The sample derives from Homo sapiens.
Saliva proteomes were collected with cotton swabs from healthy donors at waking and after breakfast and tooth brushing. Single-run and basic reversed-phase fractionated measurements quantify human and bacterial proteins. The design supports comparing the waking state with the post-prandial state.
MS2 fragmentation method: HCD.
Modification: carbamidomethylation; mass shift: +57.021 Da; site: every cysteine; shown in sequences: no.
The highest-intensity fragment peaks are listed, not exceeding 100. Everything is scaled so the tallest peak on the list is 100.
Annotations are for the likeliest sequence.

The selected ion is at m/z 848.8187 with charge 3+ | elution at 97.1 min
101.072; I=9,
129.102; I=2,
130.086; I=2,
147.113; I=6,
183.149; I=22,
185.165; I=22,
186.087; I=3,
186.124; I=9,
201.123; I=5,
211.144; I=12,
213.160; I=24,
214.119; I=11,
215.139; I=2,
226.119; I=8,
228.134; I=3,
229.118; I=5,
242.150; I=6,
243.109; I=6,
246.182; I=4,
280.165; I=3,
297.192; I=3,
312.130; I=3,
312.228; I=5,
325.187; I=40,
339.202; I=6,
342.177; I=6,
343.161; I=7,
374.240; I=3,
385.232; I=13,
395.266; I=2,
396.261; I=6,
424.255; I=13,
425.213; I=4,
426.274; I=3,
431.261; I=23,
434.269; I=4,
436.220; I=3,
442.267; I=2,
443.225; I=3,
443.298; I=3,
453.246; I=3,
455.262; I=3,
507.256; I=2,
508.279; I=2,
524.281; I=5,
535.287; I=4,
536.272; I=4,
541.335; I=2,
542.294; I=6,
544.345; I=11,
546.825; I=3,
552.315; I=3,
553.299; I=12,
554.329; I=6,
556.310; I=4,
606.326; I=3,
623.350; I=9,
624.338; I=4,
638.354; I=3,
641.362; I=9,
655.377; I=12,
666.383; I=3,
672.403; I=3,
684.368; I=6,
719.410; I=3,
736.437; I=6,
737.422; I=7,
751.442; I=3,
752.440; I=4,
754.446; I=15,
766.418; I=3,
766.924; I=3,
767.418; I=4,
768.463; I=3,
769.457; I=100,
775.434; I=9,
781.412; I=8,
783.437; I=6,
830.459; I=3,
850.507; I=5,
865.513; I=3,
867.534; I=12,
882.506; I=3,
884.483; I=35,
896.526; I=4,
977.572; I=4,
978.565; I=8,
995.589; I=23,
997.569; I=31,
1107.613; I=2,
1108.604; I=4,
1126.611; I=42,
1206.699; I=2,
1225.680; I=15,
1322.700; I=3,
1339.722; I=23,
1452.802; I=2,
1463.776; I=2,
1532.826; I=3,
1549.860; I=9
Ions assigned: 147.113 is y1 +K | 246.182 is y2 +V | 374.240 is y3 +Q | 431.261 is y4 +G | 544.345 is y5 +I | 672.403 is y6 +Q | 769.457 is y7 +P | 385.232 is y7++ | 884.483 is y8 +D | 997.569 is y9 +I | 1126.611 is y10 +E | 1225.680 is y11 +V | 1339.722 is y12 +N | 1452.802 is y13 +L | 1549.860 is y14 +P | 775.434 is y14++ | 213.160 is b2 +VI | 312.228 is b3 +V | 426.274 is b4 +N | 554.329 is b5 +Q | 641.362 is b6 +S | 754.446 is b7 +L | 867.534 is b8 +L | 995.589 is b9 +Q | 129.102 is y1-H2O | 130.086 is y1-NH3 | 655.377 is y6-NH3 | 1108.604 is y10-H2O | 1322.700 is y12-NH3 | 1532.826 is y14-NH3 | 766.924 is y14-NH3++ | 830.459 is y15-H2O++ | 623.350 is b6-H2O | 624.338 is b6-NH3 | 736.437 is b7-H2O | 737.422 is b7-NH3 | 850.507 is b8-NH3 | 977.572 is b9-H2O | 978.565 is b9-NH3 | 185.165 is a2 | 183.149 is int PL-CO | 186.087 is int GQ | 186.124 is int VN-CO | 201.123 is int SL | 211.144 is int PL | 214.119 is int VN | 226.119 is int QP | 228.134 is int LN | 229.118 is int VE | 242.150 is int LQ | 243.109 is int NQ | 325.187 is int PLN | 339.202 is int LQP | 342.177 is int VNQ | 343.161 is int NVE | 424.255 is int PLNV | 442.267 is int QSLL | 443.225 is int NQSL | 453.246 is int QPLN | 455.262 is int IVNQ | 524.281 is int PQIGQ | 553.299 is int PLNVE | 666.383 is int PLNVEI | 101.072 is immonium Q
Peptide: VIVNQSLLQPLNVEIDPQIGQVK
Certainty: very strong, 99%
Chemical formula: C114H194N30O35
Calculated mass: 2543.4323 Da
Precursor error: +0.8 ppm
Share of listed intensity explained: 85%
Cleavages seen: 21 of 22
From protein: Keratin, type II cytoskeletal 2 oral (KRT76, Q01546)
Position in protein: 158-180
Taxon: Homo sapiens
Neutral mass: 2543.434 Da